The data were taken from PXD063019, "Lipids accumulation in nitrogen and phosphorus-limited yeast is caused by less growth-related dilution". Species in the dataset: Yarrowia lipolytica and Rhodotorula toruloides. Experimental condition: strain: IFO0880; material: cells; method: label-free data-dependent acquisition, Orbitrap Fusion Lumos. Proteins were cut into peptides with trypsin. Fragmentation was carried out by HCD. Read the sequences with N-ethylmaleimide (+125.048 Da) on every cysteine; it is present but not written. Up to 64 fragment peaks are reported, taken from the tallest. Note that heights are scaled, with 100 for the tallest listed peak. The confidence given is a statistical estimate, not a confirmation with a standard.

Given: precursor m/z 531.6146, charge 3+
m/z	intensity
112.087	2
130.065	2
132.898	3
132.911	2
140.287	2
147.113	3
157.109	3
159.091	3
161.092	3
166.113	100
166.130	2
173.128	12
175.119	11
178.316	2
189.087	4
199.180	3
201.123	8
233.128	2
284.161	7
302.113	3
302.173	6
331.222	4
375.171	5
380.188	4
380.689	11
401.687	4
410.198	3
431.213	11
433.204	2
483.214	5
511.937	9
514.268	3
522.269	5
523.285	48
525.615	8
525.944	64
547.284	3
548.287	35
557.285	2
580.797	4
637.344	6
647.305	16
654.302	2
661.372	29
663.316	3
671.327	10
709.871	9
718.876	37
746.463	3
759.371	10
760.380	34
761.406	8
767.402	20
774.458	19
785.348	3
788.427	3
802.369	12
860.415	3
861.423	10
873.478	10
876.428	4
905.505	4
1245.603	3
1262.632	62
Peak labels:
y1 +R 175.12
y2 +R 331.22
y2²⁺ 166.11
y6²⁺ 410.20
y8²⁺ +LI 523.29
y9²⁺ +D 580.80
y10²⁺ +L 637.34
y11²⁺ +Y 718.88
b4 548.29
b5 +L 661.37
b6 +I 774.46
b7 +M 905.51
b10 +NQD 1262.63
b11²⁺ +R 709.87
y1-H2O 157.11
y4-NH3 557.29
y5-NH3 671.33
y6-NH3 802.37
y6-NH3²⁺ 401.69
b10-NH3 1245.60
a6 746.46
p-H2O³⁺ 525.62
p-NH3³⁺ 525.94
immonium R-NH3 112.09
Candidates:
- RYLDLIMNQDRR, probability 0.99
Precursor error: -2.1 ppm
Bond coverage: 9 of 11
Observed mass: 1591.822 Da
Order taken from the database: N8-D10